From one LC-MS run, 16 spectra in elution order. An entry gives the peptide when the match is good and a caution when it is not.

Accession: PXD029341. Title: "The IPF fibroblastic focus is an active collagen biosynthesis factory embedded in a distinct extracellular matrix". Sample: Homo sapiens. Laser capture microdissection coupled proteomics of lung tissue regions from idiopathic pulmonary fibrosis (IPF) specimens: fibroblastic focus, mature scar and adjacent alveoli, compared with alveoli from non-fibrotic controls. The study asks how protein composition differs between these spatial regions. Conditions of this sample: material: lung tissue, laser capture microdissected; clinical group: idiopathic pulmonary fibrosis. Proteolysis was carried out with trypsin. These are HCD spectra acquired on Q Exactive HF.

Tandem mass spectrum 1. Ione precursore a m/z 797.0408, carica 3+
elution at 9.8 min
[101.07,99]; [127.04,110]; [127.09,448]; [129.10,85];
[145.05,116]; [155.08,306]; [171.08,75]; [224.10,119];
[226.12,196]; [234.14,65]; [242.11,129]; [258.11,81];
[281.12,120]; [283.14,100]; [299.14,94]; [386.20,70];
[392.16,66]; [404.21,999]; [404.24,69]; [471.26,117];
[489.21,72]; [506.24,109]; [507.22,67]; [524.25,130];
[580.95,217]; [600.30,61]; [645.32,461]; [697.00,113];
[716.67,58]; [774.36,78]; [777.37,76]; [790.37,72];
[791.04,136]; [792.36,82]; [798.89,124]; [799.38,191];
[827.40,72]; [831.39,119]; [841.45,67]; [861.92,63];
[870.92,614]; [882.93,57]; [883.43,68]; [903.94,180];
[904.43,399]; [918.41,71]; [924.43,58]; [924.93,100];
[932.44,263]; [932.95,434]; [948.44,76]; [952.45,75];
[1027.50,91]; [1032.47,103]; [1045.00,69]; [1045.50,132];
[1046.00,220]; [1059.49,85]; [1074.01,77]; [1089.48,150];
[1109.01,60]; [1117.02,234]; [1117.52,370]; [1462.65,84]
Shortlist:
1) GPSGPQGPGGPP[Oxidation]GP[Oxidation]KGNSGEP[Oxidation]GAP[Oxidation]GSK (45%)
2) GPSGPQGPGGP[Oxidation]P[Oxidation]GPKGNSGEP[Oxidation]GAP[Oxidation]GSK (25%)
3) other (30%)
Peak identities, taking the likeliest candidate: 101.07 Q immonium, 127.09 a2, 129.10 y1-H2O, 155.08 b2, 171.08 int. P[Oxidation]G, 224.10 b3-H2O, 226.12 int. PQ, 234.14 y2, 242.11 b3, 258.11 int. P[Oxidation]GS, 281.12 b4-H2O, 283.14 int. GPQ, 299.14 b4, 386.20 y4-H2O, 404.21 y4, 506.24 b6-H2O, 507.22 b6-NH3, 524.25 b6, 645.32 y7, 716.67 y24 3+, 774.36 y8, 790.37 y17-H2O 2+, 791.04 prec-H2O 3+, 792.36 b10, 799.38 y17 2+, 831.39 y9, 918.41 y10, 924.43 y21-H2O 2+, 924.93 y21-NH3 2+, 1032.47 y11, 1046.00 y23 2+, 1059.49 b13, 1089.48 y12, 1109.01 y25-H2O 2+

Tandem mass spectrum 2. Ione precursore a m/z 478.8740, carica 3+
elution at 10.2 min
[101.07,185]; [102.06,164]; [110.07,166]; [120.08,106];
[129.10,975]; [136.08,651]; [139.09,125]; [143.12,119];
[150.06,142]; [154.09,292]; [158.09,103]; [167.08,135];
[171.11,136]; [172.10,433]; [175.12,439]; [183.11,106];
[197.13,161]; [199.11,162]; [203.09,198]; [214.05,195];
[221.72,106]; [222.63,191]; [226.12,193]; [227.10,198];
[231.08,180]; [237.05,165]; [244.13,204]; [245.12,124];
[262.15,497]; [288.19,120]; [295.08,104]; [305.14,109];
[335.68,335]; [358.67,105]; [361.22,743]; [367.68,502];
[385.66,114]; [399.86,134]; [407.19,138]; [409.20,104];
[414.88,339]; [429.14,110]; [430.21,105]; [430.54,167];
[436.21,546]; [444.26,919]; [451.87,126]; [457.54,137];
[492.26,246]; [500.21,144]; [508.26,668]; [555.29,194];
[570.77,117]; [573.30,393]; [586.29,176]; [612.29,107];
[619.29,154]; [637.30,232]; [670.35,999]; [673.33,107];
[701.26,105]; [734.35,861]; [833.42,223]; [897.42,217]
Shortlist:
1) MM[Dioxidation]DKYPEM[Oxidation]VSR (45%)
2) M[Dioxidation]MDKYPEM[Oxidation]VSR (45%)
Peak identities, taking the likeliest candidate: 102.06 E immonium, 136.08 Y immonium, 158.09 y1-NH3, 175.12 y1, 245.12 y2-NH3, 262.15 y2, 295.08 b2, 335.68 y6-CH4SO 2+, 358.67 y6-H2O 2+, 361.22 y3, 367.68 y6 2+, 407.19 int. DKY, 444.26 y4-CH4SO, 457.54 prec-CH4SO 3+, 508.26 y4, 570.77 y9 2+, 573.30 y5-CH4SO, 619.29 y5-H2O, 637.30 y5, 670.35 y6-CH4SO, 701.26 b5, 734.35 y6, 833.42 y7-CH4SO, 897.42 y7

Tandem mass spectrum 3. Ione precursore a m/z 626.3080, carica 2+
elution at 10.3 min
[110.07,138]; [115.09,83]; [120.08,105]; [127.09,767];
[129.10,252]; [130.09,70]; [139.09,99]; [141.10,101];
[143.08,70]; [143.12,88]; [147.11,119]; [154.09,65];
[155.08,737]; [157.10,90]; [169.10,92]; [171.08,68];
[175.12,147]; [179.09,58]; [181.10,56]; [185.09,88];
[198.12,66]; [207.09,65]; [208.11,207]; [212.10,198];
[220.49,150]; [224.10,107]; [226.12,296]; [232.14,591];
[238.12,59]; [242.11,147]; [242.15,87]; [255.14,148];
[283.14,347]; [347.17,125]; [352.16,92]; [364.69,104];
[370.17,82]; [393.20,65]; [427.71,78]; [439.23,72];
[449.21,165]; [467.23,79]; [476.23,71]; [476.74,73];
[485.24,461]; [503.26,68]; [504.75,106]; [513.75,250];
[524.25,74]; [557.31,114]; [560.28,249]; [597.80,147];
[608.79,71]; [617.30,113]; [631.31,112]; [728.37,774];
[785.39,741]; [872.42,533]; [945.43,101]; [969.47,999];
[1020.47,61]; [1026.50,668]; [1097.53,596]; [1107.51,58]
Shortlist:
1) GPAGPSGPAGK[Formyl]DGR (85%)
2) other (15%)
Chemical formula: C51H82N18O19
Calculated mass: 1250.6004 Da
Precursor mass error: +0.9 ppm
Peak identities: 127.09 a2, 141.10 int. PA-CO, 155.08 b2, 157.10 int. PS-CO, 169.10 int. PA, 175.12 y1, 185.09 int. PS, 198.12 a3, 208.11 b3-H2O, 224.10 int. GPS-H2O, 226.12 b3, 232.14 y2, 242.11 int. GPS, 255.14 a4, 283.14 b4, 347.17 y3, 364.69 y7 2+, 393.20 y8 2+, 427.71 y9-H2O 2+, 439.23 a6, 449.21 b6-H2O, 467.23 b6, 476.23 y10-H2O 2+, 485.24 y10 2+, 503.26 y4, 504.75 y11-H2O 2+, 513.75 y11 2+, 524.25 b7, 560.28 y5, 597.80 y13 2+, 617.30 prec-H2O 2+, 631.31 y6, 728.37 y7, 785.39 y8, 872.42 y9, 969.47 y10, 1020.47 b12, 1026.50 y11, 1097.53 y12

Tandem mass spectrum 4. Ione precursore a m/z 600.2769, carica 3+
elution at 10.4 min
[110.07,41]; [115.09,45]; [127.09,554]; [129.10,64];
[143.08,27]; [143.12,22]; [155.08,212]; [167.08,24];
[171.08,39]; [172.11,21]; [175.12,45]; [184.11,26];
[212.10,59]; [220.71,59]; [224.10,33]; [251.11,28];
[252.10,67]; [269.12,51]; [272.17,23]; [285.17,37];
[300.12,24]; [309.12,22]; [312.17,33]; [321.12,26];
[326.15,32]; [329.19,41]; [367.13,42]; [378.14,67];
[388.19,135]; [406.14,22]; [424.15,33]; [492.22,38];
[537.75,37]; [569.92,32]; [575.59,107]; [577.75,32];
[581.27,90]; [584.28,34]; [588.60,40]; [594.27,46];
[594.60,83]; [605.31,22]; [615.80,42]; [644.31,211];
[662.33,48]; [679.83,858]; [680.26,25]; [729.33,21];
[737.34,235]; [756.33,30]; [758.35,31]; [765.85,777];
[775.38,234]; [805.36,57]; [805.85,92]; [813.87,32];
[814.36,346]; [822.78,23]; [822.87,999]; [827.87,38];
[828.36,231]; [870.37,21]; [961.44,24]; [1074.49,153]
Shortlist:
1) GPNGDAGRP[Oxidation]GEP[Oxidation]GLM[Oxidation]GP[Oxidation]R (75%)
2) other (25%)
Peak identities: 127.09 a2, 143.08 int. P[Oxidation]G-CO, 155.08 b2, 171.08 int. P[Oxidation]G, 175.12 y1, 184.11 int. PN-CO, 212.10 int. PN, 251.11 b3-H2O, 252.10 b3-NH3, 269.12 b3, 285.17 int. AGR, 300.12 int. P[Oxidation]GE, 309.12 b4-NH3, 326.15 b4, 388.19 y7 2+, 424.15 b5-NH3, 492.22 y4, 537.75 y10 2+, 581.27 y17 3+, 594.27 prec-H2O 3+, 594.60 prec-NH3 3+, 605.31 y5, 615.80 y11 2+, 644.31 y12 2+, 662.33 y6, 679.83 y13 2+, 737.34 y14 2+, 756.33 b16 2+, 758.35 y7-NH3, 765.85 y15 2+, 775.38 y7, 813.87 y16-H2O 2+, 814.36 y16-NH3 2+, 822.87 y16 2+, 961.44 y9, 1074.49 y10

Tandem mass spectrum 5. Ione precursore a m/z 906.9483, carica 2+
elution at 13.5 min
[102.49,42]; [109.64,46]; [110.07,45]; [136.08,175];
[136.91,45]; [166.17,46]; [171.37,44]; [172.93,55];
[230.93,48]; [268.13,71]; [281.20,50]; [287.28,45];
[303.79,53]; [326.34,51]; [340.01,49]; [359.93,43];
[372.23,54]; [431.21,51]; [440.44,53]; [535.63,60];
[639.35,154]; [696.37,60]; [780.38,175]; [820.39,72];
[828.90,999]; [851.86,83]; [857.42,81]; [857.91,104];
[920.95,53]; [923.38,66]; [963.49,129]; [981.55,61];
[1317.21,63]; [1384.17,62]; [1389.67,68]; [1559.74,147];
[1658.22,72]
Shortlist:
1) VGPP[Oxidation]GPSGNAGPP[Oxidation]GPP[Oxidation]GPAGK (35%)
2) other (65%)
Peak identities: 268.13 int. GPP[Oxidation], 372.23 y4, 639.35 y7, 696.37 y8, 780.38 y18 2+, 820.39 y19-NH3 2+, 828.90 y19 2+, 857.42 y20 2+, 857.91 y20 2+ iso1, 963.49 y11, 1389.67 y16, 1559.74 y18

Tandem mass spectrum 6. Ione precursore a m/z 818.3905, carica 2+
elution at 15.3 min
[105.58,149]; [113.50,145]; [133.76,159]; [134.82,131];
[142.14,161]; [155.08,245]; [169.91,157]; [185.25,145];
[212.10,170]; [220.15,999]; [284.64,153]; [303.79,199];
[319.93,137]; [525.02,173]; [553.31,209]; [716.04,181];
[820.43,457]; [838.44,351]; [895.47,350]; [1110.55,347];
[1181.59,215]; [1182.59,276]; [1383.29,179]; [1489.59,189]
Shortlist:
1) GPNGEAGSAGPP[Oxidation]GP[Oxidation]P[Oxidation]GLR (20%)
2) GPNGEAGSAGP[Oxidation]P[Oxidation]GPP[Oxidation]GLR (20%)
3) other (60%)
Peak identities, taking the likeliest candidate: 155.08 b2, 838.44 y8, 895.47 y9, 1110.55 y12, 1181.59 y13

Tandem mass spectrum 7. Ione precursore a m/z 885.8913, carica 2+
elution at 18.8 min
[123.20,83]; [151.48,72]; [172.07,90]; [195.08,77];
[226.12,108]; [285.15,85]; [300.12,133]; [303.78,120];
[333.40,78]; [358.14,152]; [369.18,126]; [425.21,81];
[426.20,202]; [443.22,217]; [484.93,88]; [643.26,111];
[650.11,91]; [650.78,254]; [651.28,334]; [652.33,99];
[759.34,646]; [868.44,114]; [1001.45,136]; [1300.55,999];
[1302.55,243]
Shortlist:
1) GENGLP[Oxidation]GENGAP[Oxidation]GP[Oxidation]M[Oxidation]GPR (15%)
2) GENGLP[Oxidation]GENGAP[Oxidation]GPM[Oxidation]GP[Oxidation]R (15%)
3) GENGLP[Oxidation]GENGAP[Oxidation]GP[Oxidation]MGP[Oxidation]R (5%)
4) other (65%)
Peak identities, taking the likeliest candidate: 172.07 int. NG, 285.15 int. NGL, 300.12 int. P[Oxidation]GE, 358.14 b4, 650.78 y13 2+, 651.28 y13 2+ iso1, 759.34 y7, 1001.45 y10, 1300.55 y13

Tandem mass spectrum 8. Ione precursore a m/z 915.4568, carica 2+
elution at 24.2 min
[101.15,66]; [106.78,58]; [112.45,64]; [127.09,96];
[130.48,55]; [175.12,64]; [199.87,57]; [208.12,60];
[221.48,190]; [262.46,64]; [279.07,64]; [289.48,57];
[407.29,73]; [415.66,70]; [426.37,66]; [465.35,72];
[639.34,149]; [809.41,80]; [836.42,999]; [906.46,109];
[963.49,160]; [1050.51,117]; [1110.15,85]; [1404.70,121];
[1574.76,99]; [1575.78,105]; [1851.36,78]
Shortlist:
1) TGPP[Oxidation]GPSGISGPP[Oxidation]GPP[Oxidation]GPAGK (35%)
2) other (65%)
Peak identities: 639.34 y7, 809.41 y9, 836.42 y19 2+, 906.46 y10, 963.49 y11, 1050.51 y12, 1404.70 y16, 1574.76 y18

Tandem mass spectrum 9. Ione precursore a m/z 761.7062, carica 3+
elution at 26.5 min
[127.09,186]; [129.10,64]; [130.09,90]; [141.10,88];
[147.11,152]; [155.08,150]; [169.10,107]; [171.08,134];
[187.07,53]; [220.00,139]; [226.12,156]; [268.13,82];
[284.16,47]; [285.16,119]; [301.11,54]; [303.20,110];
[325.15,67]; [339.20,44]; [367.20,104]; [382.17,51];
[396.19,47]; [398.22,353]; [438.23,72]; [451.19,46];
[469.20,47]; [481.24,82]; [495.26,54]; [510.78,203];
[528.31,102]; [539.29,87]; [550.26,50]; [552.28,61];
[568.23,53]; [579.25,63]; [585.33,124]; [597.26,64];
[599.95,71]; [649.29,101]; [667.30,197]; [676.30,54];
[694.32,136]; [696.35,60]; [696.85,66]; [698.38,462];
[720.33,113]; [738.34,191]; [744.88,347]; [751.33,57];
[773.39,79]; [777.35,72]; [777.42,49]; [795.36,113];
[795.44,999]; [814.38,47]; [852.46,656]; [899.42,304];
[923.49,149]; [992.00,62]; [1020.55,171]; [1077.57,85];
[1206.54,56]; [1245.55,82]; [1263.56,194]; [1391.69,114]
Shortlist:
1) GEGGPP[Oxidation]GVAGPP[Oxidation]GGSGPAGPP[Oxidation]GPQGVK (70%)
2) other (30%)
Peak identities: 127.09 int. GP-CO, 129.10 y1-H2O, 130.09 y1-NH3, 141.10 int. PA-CO, 147.11 y1, 155.08 int. GP, 169.10 int. PA, 171.08 int. P[Oxidation]G, 187.07 b2, 226.12 int. PQ, 268.13 int. GPP[Oxidation], 285.16 int. QGV, 301.11 b4, 303.20 y3, 325.15 int. GGPP[Oxidation], 367.20 int. PP[Oxidation]GV, 396.19 int. P[Oxidation]GPQ, 398.22 y8 2+, 438.23 int. PP[Oxidation]GVA, 469.20 int. PP[Oxidation]GGSG, 495.26 int. PP[Oxidation]GVAG, 510.78 y11 2+, 528.31 y5, 539.29 y12 2+, 550.26 int. PP[Oxidation]GPQG, 552.28 int. P[Oxidation]GPQGV, 568.23 b7, 585.33 y6, 649.29 b8-H2O, 667.30 b8, 696.35 y16 2+, 696.85 y16 2+ iso1, 698.38 y7, 720.33 b9-H2O, 738.34 b9, 744.88 y17 2+, 773.39 y18 2+, 777.35 b10-H2O, 795.36 b10, 795.44 y8, 852.46 y9, 923.49 y10, 992.00 y23 2+, 1020.55 y11, 1077.57 y12, 1206.54 b15, 1245.55 b16-H2O, 1263.56 b16, 1391.69 y16

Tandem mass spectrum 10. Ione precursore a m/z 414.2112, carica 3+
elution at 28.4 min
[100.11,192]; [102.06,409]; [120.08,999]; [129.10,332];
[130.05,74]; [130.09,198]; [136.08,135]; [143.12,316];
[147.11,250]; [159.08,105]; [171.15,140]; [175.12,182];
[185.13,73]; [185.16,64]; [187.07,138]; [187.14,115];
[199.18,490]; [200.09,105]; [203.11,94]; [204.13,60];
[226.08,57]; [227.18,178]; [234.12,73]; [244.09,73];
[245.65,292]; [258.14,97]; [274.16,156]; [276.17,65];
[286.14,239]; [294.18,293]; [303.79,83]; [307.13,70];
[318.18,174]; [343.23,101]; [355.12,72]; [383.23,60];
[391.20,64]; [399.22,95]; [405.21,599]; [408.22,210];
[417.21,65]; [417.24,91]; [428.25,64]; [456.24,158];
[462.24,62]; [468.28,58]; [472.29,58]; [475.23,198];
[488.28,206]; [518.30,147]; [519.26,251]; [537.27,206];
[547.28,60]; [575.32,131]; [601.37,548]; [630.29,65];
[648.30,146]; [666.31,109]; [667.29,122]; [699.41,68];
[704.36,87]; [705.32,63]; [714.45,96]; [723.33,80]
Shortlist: not identified

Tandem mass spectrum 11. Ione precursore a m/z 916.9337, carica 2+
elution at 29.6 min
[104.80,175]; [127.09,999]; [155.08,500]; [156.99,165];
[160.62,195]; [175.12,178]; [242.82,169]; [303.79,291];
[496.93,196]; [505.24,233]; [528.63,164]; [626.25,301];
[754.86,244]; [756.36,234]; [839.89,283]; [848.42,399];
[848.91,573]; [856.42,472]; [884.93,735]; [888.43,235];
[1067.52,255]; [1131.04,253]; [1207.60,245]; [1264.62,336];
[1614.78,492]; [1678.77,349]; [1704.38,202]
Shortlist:
1) GPP[Oxidation]GPM[Oxidation]GPP[Oxidation]GLAGPPGESGR (30%)
2) GPP[Oxidation]GP[Oxidation]MGPP[Oxidation]GLAGPPGESGR (5%)
3) other (65%)
Peak identities, taking the likeliest candidate: 127.09 a2, 155.08 b2, 175.12 y1, 505.24 y5, 626.25 b7, 754.86 y16 2+, 756.36 y8, 839.89 y18 2+, 856.42 y19-CH4SO 2+, 884.93 prec-CH4SO 2+, 888.43 y19 2+, 1207.60 y13, 1264.62 y14, 1614.78 y18-CH4SO, 1678.77 y18

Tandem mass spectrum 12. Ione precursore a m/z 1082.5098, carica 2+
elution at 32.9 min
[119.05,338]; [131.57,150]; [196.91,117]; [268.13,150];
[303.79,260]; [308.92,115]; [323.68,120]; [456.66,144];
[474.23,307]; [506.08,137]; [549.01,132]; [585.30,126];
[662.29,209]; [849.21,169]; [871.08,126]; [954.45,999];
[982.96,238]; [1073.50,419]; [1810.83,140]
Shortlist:
1) GAAGPP[Oxidation]GPP[Oxidation]GAAGTP[Oxidation]GLQGMP[Oxidation]GER (35%)
2) other (65%)
Peak identities: 268.13 int. GPP[Oxidation], 474.23 y4, 662.29 y6, 954.45 y20 2+, 982.96 y21 2+, 1073.50 y10, 1810.83 y19

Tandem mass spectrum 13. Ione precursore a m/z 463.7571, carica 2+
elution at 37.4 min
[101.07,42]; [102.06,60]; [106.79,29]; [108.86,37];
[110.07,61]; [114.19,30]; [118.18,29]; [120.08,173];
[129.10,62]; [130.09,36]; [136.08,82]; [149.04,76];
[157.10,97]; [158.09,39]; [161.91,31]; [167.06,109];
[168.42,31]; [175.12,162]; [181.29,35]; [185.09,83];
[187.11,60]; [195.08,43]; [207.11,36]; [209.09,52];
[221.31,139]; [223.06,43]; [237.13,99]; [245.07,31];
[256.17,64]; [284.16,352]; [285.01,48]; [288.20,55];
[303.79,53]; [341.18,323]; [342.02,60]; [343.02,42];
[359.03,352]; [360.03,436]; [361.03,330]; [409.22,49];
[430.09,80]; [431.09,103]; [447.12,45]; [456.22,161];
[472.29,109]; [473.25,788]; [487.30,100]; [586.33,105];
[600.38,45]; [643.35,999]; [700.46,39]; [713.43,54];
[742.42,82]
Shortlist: not identified

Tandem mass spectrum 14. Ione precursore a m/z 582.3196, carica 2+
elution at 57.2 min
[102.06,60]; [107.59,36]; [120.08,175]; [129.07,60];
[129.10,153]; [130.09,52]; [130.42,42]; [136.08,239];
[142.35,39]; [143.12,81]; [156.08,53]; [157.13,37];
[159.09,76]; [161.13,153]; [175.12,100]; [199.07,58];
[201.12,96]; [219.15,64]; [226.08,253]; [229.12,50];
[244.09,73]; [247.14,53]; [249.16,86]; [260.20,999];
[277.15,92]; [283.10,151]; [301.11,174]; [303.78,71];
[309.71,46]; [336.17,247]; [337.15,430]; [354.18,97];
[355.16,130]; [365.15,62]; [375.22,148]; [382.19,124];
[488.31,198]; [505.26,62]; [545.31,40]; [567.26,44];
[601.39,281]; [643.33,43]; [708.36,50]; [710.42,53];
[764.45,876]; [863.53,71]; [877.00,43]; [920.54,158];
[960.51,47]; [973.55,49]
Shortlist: no peptide assigned

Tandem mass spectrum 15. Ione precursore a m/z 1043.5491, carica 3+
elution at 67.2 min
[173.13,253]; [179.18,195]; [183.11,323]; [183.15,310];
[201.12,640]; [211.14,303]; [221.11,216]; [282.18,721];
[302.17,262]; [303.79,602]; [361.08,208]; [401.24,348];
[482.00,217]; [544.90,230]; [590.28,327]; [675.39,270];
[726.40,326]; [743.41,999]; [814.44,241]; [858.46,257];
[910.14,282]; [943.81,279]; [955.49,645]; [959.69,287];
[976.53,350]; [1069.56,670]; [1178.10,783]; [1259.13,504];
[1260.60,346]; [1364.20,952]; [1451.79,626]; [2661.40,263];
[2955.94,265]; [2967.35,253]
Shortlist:
1) VTVTPIYTDGEGVSVSAPGKTLPSSGPQNLR isolated at M+1 (60%)
2) other (40%)
Peak identities: 173.13 a2, 183.11 b2-H2O, 183.15 int. PI-CO, 201.12 b2, 211.14 int. PI, 282.18 b3-H2O, 302.17 int. TVT, 401.24 b4, 590.28 int. PIYTD, 726.40 y14 2+, 955.49 y9, 976.53 y20 2+, 1069.56 y22 2+, 1259.13 y25 2+, 1364.20 y27 2+, 1451.79 y14

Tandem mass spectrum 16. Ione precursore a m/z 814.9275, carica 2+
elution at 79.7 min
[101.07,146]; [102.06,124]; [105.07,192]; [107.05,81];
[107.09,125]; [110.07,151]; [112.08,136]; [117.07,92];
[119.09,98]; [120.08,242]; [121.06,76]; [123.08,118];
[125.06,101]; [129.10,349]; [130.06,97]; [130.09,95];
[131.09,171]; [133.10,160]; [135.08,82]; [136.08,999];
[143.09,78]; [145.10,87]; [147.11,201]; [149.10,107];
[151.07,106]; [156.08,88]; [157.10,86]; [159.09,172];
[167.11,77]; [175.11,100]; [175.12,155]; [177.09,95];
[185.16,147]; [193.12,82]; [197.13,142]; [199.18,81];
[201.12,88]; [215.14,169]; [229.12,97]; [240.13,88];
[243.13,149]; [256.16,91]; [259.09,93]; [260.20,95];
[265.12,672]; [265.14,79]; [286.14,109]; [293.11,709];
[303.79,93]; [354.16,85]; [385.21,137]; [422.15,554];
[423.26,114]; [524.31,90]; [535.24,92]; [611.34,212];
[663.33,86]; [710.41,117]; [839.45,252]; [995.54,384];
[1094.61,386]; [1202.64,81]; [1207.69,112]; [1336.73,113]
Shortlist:
1) YEEIVK[Formyl]EVSTYIK (90%)
Chemical formula: C75H117N15O25
Calculated mass: 1627.8345 Da
Precursor mass error: +3.6 ppm
Peak identities: 102.06 E immonium, 129.10 y1-H2O, 130.09 y1-NH3, 136.08 Y immonium, 147.11 y1, 201.12 int. EV-CO, 215.14 int. EI-CO, 229.12 int. EV, 243.13 int. EI, 256.16 int. VK[Formyl], 259.09 int. EE, 260.20 y2, 265.12 a2, 286.14 int. K[Formyl]E, 293.11 b2, 385.21 int. VK[Formyl]E, 422.15 b3, 423.26 y3, 524.31 y4, 535.24 b4, 611.34 y5, 710.41 y6, 839.45 y7, 995.54 y8, 1094.61 y9, 1207.69 y10, 1336.73 y11